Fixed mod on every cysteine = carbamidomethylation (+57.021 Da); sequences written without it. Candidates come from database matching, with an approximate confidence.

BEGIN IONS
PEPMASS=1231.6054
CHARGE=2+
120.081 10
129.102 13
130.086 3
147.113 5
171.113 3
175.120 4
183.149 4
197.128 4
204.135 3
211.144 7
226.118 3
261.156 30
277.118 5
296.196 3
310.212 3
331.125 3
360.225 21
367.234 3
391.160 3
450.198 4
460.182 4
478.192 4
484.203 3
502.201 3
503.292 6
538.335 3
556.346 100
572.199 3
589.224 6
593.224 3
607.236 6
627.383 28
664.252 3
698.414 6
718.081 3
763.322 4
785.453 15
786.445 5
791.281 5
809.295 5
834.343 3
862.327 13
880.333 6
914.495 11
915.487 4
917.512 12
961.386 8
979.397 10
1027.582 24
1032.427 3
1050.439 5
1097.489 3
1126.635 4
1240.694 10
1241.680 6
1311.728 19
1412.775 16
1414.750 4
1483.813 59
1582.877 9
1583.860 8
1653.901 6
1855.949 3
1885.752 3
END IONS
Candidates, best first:
* SEGGFESDAVATANVLESAAPVVGGK | 0.99
Modifications: none; Error: -0.4 ppm; Share of listed intensity explained: 81%; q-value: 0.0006; From protein: 23 kDa subunit of oxygen evolving system of photosystem II (LOC100827919, I1H3Y8); Neutral mass: 2461.196 Da; Peptide ends: one end was not made by the enzyme
Fragment ions: 120.081 [immonium F], 129.102 [y(1)-H2O], 130.086 [y(1)-NH3], 147.113 [y(1)], 171.113 [internal-AV], 197.128 [internal-PV], 204.135 [y(2)], 261.156 [y(3)], 277.118 [internal-FE], 296.196 [internal-PVV], 331.125 [b(4)], 360.225 [y(4)], 367.234 [internal-APVV], 391.160 [internal-EGGF], 450.198 [a(5)], 460.182 [b(5)-H2O], 478.192 [b(5)], 556.346 [y(6)], 589.224 [b(6)-H2O], 607.236 [b(6)], 627.383 [y(7)], 698.414 [y(8)], 785.453 [y(9)], 791.281 [b(8)-H2O], 809.295 [b(8)], 862.327 [b(9)-H2O], 880.333 [b(9)], 914.495 [y(10)], 961.386 [b(10)-H2O], 979.397 [b(10)], 1027.582 [y(11)], 1032.427 [b(11)-H2O], 1050.439 [b(11)], 1240.694 [y(13)], 1311.728 [y(14)], 1412.775 [y(15)], 1483.813 [y(16)], 1582.877 [y(17)]

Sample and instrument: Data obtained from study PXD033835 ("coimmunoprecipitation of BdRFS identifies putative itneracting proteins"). Organism of origin: Brachypodium distachyon. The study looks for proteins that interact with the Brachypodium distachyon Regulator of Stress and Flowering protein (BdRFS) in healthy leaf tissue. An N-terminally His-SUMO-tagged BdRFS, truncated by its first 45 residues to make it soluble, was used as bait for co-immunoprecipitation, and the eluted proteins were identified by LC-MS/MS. Recorded for this sample: material: leaf; health: healthy; extract: co-immunoprecipitation eluate, in-gel trypsin digest. Protease: trypsin. Instrument: Q Exactive HF. Fragment peaks have been charge-reduced to 1+ wherever their charge could be determined.